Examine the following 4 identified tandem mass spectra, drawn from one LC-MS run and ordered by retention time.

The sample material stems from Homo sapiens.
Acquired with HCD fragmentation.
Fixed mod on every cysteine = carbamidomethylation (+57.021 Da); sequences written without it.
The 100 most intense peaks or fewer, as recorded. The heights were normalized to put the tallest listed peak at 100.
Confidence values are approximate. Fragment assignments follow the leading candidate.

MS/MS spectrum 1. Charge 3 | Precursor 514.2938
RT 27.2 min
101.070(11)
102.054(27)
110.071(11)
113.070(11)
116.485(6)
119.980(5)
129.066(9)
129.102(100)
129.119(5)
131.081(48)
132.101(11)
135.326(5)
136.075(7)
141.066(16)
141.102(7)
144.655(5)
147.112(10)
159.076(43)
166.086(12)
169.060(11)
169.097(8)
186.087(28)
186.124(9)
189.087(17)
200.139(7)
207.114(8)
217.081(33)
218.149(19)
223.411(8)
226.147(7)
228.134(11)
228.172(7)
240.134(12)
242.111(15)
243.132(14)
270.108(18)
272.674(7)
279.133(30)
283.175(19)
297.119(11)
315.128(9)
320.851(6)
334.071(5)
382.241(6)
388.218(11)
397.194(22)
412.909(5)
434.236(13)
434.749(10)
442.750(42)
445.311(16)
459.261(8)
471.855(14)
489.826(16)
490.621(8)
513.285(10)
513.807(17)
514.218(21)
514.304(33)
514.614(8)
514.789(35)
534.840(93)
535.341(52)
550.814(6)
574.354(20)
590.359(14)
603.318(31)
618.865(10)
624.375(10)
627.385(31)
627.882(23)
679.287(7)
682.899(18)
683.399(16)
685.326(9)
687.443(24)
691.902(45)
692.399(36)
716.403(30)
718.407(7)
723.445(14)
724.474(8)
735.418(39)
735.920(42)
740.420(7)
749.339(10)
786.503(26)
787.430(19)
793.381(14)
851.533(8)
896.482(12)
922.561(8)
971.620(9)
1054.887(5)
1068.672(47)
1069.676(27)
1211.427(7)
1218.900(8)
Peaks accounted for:
129.102: y1-H2O
534.840: y10++
535.341: y10++ isotope
131.081: a2
1068.672: y10
691.902: y13++
159.076: b2
735.920: y14++ isotope
735.418: y14++
692.399: y13++ isotope
627.385: y12++
1069.676: y10 isotope
102.054: imm E
786.503: y7
687.443: y6
627.882: y12++ isotope
574.354: y5
218.149: y2
283.175: internal-PGK
270.108: b3-H2O
682.899: y13-H2O++
445.311: y4
141.066: b2-H2O
683.399: y13-H2O++ isotope
590.359: y11-NH3++
101.070: imm Q
297.119: internal-EGQ-H2O
147.112: y1
618.865: y12-NH3++
315.128: internal-EGQ
971.620: y9
200.139: y2-H2O
382.241: internal-PGKV
Proposed sequence: ASEGQPGKVIEVKAK 99%
Molecular formula: C67H117N19O22
Precursor mass error: -1.6 ppm
Share of listed intensity explained: 53%
Observed mass: 1539.860 Da

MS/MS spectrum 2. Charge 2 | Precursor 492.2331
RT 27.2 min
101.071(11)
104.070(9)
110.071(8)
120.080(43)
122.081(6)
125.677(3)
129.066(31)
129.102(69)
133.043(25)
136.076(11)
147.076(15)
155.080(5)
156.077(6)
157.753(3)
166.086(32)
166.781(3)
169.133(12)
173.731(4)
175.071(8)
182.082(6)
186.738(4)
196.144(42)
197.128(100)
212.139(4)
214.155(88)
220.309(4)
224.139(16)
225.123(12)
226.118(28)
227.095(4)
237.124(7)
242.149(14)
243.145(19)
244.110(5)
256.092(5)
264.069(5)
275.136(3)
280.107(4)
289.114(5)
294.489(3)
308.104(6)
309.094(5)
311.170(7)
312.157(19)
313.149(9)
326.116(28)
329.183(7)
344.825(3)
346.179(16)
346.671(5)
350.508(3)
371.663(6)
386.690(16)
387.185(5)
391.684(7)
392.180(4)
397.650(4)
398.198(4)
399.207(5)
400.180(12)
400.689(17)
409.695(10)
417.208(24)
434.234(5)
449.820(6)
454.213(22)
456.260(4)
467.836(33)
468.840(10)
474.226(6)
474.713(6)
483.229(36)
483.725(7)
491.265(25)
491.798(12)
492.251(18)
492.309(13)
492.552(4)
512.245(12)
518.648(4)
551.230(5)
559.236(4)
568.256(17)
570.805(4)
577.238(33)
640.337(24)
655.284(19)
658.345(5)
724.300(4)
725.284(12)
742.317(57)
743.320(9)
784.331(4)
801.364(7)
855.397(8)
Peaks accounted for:
214.155: a2
742.317: y6
120.080: imm F
483.229: prec-H2O++
166.086: y1
326.116: y2
133.043: imm C(cam)
640.337: b6-H2O
417.208: internal-SSNK
454.213: y3
243.145: internal-NK
655.284: y5
312.157: b3-NH3
568.256: y4
400.689: b7-H2O++
224.139: b2-H2O
147.076: internal-SS-CO
242.149: b2
725.284: y6-NH3
225.123: b2-NH3
512.245: b5-H2O
101.071: a1
409.695: b7++
743.320: y6 isotope
175.071: internal-SS
855.397: y7
311.170: b3-H2O
329.183: b3
801.364: b7-NH3
308.104: y2-H2O
371.663: y6++
658.345: b6
551.230: y4-NH3
289.114: internal-SSN
724.300: y6-H2O
398.198: b4-H2O
Proposed sequence: QISSNKCF 99%
Molecular formula: C41H66N12O14S
Precursor mass error: -2.6 ppm
Share of listed intensity explained: 49%
Observed mass: 982.452 Da

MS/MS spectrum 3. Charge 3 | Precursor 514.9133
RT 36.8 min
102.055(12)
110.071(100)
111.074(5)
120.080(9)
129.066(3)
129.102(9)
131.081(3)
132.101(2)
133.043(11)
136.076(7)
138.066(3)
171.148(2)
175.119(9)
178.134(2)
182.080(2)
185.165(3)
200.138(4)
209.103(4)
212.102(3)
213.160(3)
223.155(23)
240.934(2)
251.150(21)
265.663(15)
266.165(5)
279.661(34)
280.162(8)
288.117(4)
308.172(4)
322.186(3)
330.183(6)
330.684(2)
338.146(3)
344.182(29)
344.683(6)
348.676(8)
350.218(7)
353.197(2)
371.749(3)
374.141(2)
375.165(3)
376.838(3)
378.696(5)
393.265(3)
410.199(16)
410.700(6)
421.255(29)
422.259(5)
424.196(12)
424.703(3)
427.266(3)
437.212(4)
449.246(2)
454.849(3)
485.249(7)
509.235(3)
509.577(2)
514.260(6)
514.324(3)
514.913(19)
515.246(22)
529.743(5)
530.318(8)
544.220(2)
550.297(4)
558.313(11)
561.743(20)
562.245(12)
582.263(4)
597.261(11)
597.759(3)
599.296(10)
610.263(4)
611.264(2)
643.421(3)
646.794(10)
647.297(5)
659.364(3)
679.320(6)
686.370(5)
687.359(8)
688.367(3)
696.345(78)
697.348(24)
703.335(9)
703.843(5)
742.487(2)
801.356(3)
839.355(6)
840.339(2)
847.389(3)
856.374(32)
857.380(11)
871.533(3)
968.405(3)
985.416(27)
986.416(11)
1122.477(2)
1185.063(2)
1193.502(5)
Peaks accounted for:
110.071: imm H
696.345: y5
279.661: b5++
856.374: y6
344.182: b6++
421.255: b4
985.416: y7
697.348: y5 isotope
223.155: a2
515.246: prec+++ isotope
251.150: b2
561.743: y8++
514.913: prec+++
562.245: y8++ isotope
102.055: imm E
424.196: b7++
597.261: y9++
857.380: y6 isotope
986.416: y7 isotope
133.043: imm C(cam)
558.313: b5
599.296: y4
646.794: y10++
703.335: y11++
120.080: imm F
175.119: y1
348.676: y5++
687.359: b6
280.162: b5++ isotope
530.318: a5
350.218: b3
485.249: y3
136.076: imm Y
344.683: b6++ isotope
679.320: y5-NH3
839.355: y6-NH3
647.297: y10++ isotope
111.074: imm H isotope
703.843: y11++ isotope
422.259: b4 isotope
529.743: b9++
1193.502: y9
582.263: y4-NH3
308.172: internal-VAH
437.212: internal-VAHE
209.103: internal-AH
597.759: y9++ isotope
322.186: y2
688.367: b6 isotope
847.389: b7
212.102: internal-PN
185.165: internal-LV-CO
375.165: internal-PNY
509.235: prec-NH3+++
213.160: internal-LV
659.364: a6
338.146: internal-AHE
1122.477: y8
Proposed sequence: HLVAHECPNYFR 99%
Molecular formula: C69H99N21O18S
Precursor mass error: -1.1 ppm
Share of listed intensity explained: 82%
Observed mass: 1541.718 Da

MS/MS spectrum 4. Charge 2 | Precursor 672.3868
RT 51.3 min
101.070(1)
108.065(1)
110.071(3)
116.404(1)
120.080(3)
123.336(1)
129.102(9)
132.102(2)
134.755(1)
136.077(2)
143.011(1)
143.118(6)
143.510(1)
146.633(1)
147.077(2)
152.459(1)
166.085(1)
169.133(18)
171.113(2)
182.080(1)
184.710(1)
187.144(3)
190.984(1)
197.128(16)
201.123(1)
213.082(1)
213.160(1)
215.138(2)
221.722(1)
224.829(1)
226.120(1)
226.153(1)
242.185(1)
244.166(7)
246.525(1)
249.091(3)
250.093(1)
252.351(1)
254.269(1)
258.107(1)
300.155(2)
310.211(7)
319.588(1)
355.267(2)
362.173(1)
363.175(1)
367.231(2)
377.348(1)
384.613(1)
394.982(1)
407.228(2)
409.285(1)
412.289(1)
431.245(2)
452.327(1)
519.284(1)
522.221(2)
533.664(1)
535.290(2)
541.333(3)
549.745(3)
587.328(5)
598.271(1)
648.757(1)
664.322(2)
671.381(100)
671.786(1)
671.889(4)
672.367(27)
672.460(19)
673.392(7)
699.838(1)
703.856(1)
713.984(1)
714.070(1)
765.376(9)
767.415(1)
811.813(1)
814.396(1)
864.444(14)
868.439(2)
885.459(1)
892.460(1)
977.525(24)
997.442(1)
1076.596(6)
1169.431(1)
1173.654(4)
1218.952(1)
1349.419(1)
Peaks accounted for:
977.525: y8
864.444: y7
129.102: y1-H2O
765.376: y6
244.166: y2
310.211: internal-IPV
1076.596: y9
143.118: a2
587.328: y10++
1173.654: y10
407.228: y3
136.077: imm Y
171.113: b2
664.322: y5
535.290: y4
367.231: b4
522.221: internal-TEQY
101.070: imm Q
226.153: y2-H2O
Proposed sequence: GIPVIVTEQYPK 90%
Molecular formula: C63H102N14O18
Precursor mass error: +7.0 ppm
Share of listed intensity explained: 28%
Observed mass: 1342.759 Da